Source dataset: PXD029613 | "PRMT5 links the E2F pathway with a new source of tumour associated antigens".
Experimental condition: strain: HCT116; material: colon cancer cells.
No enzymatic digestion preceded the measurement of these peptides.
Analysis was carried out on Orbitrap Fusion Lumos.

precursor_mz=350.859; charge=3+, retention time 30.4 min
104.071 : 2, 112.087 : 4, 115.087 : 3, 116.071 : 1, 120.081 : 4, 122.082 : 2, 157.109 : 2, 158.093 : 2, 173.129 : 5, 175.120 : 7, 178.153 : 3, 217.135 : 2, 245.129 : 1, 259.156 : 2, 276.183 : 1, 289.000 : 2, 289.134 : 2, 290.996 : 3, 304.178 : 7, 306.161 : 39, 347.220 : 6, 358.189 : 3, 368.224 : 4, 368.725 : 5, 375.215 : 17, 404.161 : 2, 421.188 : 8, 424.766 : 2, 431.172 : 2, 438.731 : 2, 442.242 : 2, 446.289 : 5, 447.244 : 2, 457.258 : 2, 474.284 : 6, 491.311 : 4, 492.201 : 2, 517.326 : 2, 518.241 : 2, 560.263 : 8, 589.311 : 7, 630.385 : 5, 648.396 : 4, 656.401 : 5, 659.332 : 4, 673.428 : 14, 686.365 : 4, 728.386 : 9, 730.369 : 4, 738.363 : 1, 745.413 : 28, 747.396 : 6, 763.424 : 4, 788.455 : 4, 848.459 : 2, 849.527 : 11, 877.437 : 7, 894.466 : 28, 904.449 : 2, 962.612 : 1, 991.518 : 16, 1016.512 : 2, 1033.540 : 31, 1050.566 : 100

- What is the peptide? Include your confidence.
  RFAVRDMR
Confidence: almost certain

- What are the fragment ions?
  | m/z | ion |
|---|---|
| 112.087 | imm. R-NH3 |
| 120.081 | imm. F |
| 157.109 | y_1-H2O |
| 158.093 | y_1-NH3 |
| 175.120 | y_1 |
| 276.183 | a_2 |
| 289.134 | y_2-NH3 |
| 304.178 | b_2 |
| 306.161 | y_2 |
| 347.220 | a_3 |
| 358.189 | b_3-NH3 |
| 375.215 | b_3 |
| 404.161 | y_3-NH3 |
| 421.188 | y_3 |
| 438.731 | b_7++ |
| 442.242 | int(AVRD) |
| 446.289 | a_4 |
| 457.258 | b_4-NH3 |
| 474.284 | b_4 |
| 560.263 | y_4-NH3 |
| 630.385 | b_5 |
| 659.332 | y_5-NH3 |
| 728.386 | b_6-NH3 |
| 730.369 | y_6-NH3 |
| 745.413 | b_6 |
| 747.396 | y_6 |
| 877.437 | y_7-NH3 |
| 894.466 | y_7 |
| 1050.566 | precursor |

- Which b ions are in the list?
  b2, b3, b4, b5, b6 and b7.

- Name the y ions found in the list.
  y1, y2, y3, y6 and y7.